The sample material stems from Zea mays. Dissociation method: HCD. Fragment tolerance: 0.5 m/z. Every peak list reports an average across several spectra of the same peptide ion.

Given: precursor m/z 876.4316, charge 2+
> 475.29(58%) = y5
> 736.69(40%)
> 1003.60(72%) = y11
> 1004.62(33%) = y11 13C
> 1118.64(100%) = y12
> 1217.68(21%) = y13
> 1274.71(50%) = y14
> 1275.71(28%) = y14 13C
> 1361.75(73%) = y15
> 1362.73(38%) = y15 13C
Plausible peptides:
#1 YVQSGVDSGATLVAGGDR: highly likely, 90%
Modified residues: none
Elemental formula: C73H118N22O28
Theoretical neutral mass: 1750.8486 Da
Share of listed intensity explained: 92%
Backbone bonds with an ion: 6 of 17
Stretches of unproven order: Y1-Q3, S8-V13, A14-R18